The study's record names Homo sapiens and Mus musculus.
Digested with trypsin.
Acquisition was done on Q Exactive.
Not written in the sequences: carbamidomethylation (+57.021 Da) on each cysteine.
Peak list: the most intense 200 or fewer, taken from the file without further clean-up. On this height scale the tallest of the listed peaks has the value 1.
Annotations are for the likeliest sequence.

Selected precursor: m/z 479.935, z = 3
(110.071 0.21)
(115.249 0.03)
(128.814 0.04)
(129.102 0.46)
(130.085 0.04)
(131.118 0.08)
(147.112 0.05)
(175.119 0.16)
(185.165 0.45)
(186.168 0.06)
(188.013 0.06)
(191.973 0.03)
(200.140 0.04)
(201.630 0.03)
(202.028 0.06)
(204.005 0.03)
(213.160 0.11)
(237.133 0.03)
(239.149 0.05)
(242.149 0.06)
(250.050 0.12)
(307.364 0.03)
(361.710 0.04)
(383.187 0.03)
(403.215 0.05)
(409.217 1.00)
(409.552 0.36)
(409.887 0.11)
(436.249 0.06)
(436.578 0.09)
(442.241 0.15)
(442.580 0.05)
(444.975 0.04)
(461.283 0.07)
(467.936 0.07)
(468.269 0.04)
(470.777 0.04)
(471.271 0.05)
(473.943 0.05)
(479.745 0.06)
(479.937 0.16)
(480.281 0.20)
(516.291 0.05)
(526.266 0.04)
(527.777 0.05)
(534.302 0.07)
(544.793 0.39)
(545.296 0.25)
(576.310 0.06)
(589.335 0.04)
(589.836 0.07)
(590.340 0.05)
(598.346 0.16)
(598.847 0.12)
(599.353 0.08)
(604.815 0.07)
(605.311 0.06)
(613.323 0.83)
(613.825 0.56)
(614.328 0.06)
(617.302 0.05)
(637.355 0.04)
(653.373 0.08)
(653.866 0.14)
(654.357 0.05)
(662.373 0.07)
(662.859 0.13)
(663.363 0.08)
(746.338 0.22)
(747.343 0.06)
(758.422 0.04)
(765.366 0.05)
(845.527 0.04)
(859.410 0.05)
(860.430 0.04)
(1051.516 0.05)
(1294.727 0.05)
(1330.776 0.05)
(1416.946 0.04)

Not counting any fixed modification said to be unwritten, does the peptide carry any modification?
No, none to report.

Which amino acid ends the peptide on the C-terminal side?
It is arginine (R).

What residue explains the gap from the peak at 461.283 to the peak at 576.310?
Observed 115.027, residue mass 115.027, matched to aspartate (D).

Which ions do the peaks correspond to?
ion	m/z
y(1)	175.119
y(4)	461.283
y(5)	576.310
y(10)²⁺	544.793
y(11)²⁺	613.323
y(11)³⁺	409.217
y(12)²⁺	662.859
y(12)³⁺	442.241
b(2)	213.160
y(11)-NH3²⁺	604.815
a(2)	185.165
precursor³⁺	479.937
immonium H	110.071
a(2)+i	186.168
y(11)³⁺+i	409.552
y(11)³⁺+2i	409.887
y(10)²⁺+i	545.296
y(11)-NH3²⁺+i	605.311
y(11)²⁺+i	613.825
y(11)²⁺+2i	614.328
y(12)²⁺+i	663.363

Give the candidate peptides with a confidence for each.
LVHGREGLDSAKR (0.99)